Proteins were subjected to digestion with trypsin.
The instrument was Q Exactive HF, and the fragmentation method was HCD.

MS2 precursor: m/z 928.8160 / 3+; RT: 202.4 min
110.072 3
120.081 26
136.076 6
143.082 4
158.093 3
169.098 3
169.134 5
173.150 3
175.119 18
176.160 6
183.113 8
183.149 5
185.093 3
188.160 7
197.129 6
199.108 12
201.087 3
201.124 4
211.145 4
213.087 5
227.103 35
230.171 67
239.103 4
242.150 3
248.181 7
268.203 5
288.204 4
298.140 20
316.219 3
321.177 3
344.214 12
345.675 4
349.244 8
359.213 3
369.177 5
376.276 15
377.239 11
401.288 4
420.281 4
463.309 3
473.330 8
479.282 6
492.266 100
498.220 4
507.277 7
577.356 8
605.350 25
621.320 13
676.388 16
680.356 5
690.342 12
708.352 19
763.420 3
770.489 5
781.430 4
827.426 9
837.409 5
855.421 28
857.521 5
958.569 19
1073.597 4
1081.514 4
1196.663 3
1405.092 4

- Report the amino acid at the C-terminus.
  Arginine (R).

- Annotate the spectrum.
  y_1 +R at 175.12, y_2 +I at 288.20, y_3 +L at 401.29, y_7 at 770.49, y_8 +S at 857.52, y_9 +T at 958.57, y_10 +D at 1073.60, b_1 +[TMT6plex]-N at 344.21, b_2 +Y at 507.28, b_3 +N at 621.32, b_4 +S at 708.35, b_5 +F at 855.42, b_7 +PE at 1081.51, y_1-NH3 at 158.09, y_7-NH3++ at 377.24, b_4-H2O at 690.34, b_5-H2O at 837.41, a_1 at 316.22, a_2 at 479.28, a_4 at 680.36, a_5 at 827.43, internal GAL at 242.15, internal PEA at 298.14, internal PEAA at 369.18, internal PEAAE at 498.22, imm. F at 120.08, imm. Y at 136.08, cleaved tag at 230.17

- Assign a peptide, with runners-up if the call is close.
  1) [TMT6plex]-NYNSFPEAAEVM[Oxidation]LDTSGALQLIR 90%

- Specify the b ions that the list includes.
  b1, b2, b3, b4, b5 and b7.

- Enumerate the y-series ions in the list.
  y1, y2, y3, y7, y8, y9 and y10.

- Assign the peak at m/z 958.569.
  The ion at m/z 958.569 is y_9, corresponding to the last 9 residues (TSGALQLIR), charge 1+.